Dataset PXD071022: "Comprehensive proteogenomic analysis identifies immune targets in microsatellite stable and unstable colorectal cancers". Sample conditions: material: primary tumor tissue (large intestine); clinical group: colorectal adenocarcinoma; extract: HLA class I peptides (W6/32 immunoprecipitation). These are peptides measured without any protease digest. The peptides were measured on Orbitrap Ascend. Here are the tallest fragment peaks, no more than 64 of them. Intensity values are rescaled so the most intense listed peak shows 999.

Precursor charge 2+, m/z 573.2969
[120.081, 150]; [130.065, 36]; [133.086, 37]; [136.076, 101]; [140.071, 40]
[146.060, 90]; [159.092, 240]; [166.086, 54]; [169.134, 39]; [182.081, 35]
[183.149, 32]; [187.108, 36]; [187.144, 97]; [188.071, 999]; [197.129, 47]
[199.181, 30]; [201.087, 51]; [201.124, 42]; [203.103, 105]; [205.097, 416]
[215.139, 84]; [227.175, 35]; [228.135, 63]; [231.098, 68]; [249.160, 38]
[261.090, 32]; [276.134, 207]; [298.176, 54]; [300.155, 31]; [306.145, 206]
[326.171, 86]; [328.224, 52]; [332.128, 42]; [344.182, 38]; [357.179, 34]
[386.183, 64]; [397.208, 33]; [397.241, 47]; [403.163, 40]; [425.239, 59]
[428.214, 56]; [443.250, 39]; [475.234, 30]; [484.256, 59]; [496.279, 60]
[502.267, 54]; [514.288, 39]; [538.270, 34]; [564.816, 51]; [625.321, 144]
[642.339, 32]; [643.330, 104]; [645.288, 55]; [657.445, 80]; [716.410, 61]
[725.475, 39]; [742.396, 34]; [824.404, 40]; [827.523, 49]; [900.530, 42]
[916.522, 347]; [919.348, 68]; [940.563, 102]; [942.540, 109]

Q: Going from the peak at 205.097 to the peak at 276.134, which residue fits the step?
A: Observed 71.037, residue mass 71.037, matched to alanine (A).

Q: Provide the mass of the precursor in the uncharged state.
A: Evaluating 2 × (m/z − 1.00728) gives 1144.579 Da.

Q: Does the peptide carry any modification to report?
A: No modification to report.

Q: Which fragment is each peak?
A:
- 205.097: y1
- 159.092: immonium W
- 276.134: y2
- 625.321: b6-H2O
- 203.103: a2
- 643.330: b6
- 326.171: b3-H2O
- 231.098: b2
- 386.183: y3-H2O
- 496.279: b5-H2O
- 425.239: b4-H2O
- 428.214: AEVQ internal
- 514.288: b5
- 443.250: b4
- 344.182: b3
- 742.396: b7
- 357.179: EVQ internal
- 300.155: VAE internal

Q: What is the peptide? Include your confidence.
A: ETLVAEVQAW
Chance of being right: 99%
Other possibilities: none close

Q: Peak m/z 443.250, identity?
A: m/z 443.250 represents b4, namely the first 4 residues (ETLV), charge 1+.

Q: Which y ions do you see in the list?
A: y1 and y2.